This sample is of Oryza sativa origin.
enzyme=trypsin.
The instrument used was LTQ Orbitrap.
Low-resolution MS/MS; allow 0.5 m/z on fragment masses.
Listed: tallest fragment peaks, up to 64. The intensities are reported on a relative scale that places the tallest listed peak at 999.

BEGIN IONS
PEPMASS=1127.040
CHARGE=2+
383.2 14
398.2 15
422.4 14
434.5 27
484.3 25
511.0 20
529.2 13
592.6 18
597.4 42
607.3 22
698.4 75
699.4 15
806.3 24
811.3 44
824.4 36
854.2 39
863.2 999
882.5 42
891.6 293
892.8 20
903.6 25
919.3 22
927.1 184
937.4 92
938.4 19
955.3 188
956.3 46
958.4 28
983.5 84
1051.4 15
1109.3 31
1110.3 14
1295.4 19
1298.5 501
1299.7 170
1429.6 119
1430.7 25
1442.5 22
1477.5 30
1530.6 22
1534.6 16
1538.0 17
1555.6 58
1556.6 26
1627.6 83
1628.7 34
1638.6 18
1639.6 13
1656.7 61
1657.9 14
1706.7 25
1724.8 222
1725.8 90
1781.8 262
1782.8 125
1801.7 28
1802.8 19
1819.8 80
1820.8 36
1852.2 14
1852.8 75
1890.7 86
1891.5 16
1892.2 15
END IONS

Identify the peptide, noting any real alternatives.
ASEIAGPPTMPNEFLTYADTK
Estimated probability: 0.99
Alternatives: none

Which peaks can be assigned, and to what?
b4-H2O+ = 383.2 | b6+ = 529.2 | y5+ = 597.4 | y6+ = 698.4 | y6+ 13C = 699.4 | b9-H2O+ = 806.3 | y7+ = 811.3 | b9+ = 824.4 | y15++ = 863.2 | y16-H2O++ = 882.5 | y16++ = 891.6 | y17++ = 927.1 | b10-H2O+ = 937.4 | b10+ = 955.3 | b10+ 13C = 956.3 | y8+ = 958.4 | y18++ = 983.5 | b13+ = 1295.4 | y11+ = 1298.5 | y11+ 13C = 1299.7 | y12+ = 1429.6 | y12+ 13C = 1430.7 | b14+ = 1442.5 | y13+ = 1530.6 | b15+ = 1555.6 | b15+ 13C = 1556.6 | y14+ = 1627.6 | y14+ 13C = 1628.7 | b16+ = 1656.7 | b16+ 13C = 1657.9 | y15-H2O+ = 1706.7 | y15+ = 1724.8 | y15+ 13C = 1725.8 | y16+ = 1781.8 | y16+ 13C = 1782.8 | b17-H2O+ = 1801.7 | b17+ = 1819.8 | b17+ 13C = 1820.8 | y17+ = 1852.8 | b18+ = 1890.7 | b18+ 13C = 1891.5

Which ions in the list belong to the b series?
b6, b9, b10, b13, b14, b15, b16, b17 and b18.

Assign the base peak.
The ion observed at m/z 863.2 is y15++. It represents the last 15 residues (PPTMPNEFLTYADTK), charge 2+.

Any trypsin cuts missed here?
Zero.